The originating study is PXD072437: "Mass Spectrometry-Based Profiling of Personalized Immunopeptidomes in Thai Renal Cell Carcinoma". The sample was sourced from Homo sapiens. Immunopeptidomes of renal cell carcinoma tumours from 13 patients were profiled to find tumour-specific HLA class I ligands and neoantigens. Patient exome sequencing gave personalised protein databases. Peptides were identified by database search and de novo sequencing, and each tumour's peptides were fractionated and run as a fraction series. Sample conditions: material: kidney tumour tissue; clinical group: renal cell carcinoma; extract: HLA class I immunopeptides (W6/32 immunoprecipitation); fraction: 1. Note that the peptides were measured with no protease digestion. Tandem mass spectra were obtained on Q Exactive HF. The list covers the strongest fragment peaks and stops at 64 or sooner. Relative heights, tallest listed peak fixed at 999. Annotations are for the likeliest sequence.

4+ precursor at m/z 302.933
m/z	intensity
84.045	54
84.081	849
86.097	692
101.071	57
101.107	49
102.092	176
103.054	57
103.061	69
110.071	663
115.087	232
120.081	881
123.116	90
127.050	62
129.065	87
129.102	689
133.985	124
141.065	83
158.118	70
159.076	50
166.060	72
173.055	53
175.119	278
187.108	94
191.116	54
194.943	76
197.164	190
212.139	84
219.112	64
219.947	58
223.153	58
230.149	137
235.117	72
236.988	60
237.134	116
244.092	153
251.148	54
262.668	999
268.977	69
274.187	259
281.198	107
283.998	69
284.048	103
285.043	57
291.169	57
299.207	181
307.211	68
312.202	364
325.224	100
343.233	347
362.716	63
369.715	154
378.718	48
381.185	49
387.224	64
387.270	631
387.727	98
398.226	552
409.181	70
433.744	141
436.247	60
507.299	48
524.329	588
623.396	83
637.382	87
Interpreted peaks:
175.119  y1 +R
274.187  y2 +V
387.270  y3 +I
524.329  y4 +H
262.668  y4^2
623.396  y5 +V
312.202  y5^2
369.715  y6^2 +D
398.226  y7^2 +G
433.744  y8^2 +A
230.149  b2 +KT
343.233  b3 +L
507.299  y4-NH3
212.139  b2-H2O
325.224  b3-H2O
101.107  a1
101.071  AG-CO internal
129.065  AG internal
173.055  GD internal
223.153  HI-CO internal
237.134  VH internal
244.092  AGD internal
251.148  HI internal
409.181  GDVH internal
84.081  immonium K-NH3
86.097  immonium L/I
110.071  immonium H
Peptide matches:
- KTLAGDVHIVR [near certain]
Elemental formula: C53H93N17O15
Calculated monoisotopic mass: 1207.7037 Da
Cleavages seen: 9 of 10
Species: Homo sapiens
Precursor neutral mass: 1207.703 Da